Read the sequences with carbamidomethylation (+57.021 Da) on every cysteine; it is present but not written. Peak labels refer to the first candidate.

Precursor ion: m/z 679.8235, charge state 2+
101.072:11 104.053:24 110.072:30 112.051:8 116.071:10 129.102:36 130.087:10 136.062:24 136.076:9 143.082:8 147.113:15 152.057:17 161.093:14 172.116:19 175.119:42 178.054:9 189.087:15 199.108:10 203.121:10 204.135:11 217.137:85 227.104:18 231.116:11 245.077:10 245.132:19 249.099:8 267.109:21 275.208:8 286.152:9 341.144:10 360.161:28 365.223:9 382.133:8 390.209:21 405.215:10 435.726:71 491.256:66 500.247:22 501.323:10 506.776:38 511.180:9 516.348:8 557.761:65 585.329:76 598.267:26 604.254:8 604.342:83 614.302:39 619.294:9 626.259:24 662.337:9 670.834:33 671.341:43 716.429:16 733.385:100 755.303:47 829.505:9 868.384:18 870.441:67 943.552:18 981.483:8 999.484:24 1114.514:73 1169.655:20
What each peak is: y(1) at 175.119, y(3) at 390.209, y(4) at 491.256, y(5) at 604.342, y(6) at 733.385, y(7) at 870.441, y(7)^2+ at 435.726, y(8) at 999.484, y(8)^2+ at 500.247, y(9) at 1114.514, y(9)^2+ at 557.761, y(10)^2+ at 614.302, b(2) at 245.132, b(3) at 360.161, b(5) at 626.259, b(6) at 755.303, b(7) at 868.384, y(2)-NH3 at 286.152, y(8)-H2O at 981.483, a(2) at 217.137, a(5) at 598.267, int(DE) at 245.077, int(EH-H2O) at 249.099, int(EH) at 267.109, int(DEH) at 382.133, int(DEHE) at 511.180, Q immonium at 101.072, M immonium at 104.053, H immonium at 110.072
Candidate sequences:
  MLDEHEITSQR	almost certain, 99%
Modified residues: none
Elemental formula: C55H91N17O21S
Monoisotopic mass: 1357.6296 Da
Mass error: +2.1 ppm
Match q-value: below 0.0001
Precursor neutral mass: 1357.632 Da
Residues the ladder does not order: S9-Q10
Probably co-isolated: STPENLAEQIKK/2 at m/z 679.37, with y(1) at 147.113, b(2) at 189.087, y(2) at 275.208, y(4) at 516.348, y(6) at 716.429, y(8) at 943.552, y(10) at 1169.655

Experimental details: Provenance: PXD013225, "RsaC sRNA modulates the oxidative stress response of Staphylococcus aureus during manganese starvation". Sampled organism(s): Staphylococcus aureus. The study examines how the atypical small RNA RsaC of Staphylococcus aureus controls the oxidative stress response, manganese import and nutritional immunity. Label-free proteomics compared cytoplasmic proteins of tested strains grown for 6 h in BHI or in manganese-depleted (chelex-treated) BHI with or without added MnCl2. The sample: material: cytoplasmic proteins; method: label-free nanoLC-MS/MS. Peptides were generated by digestion with trypsin.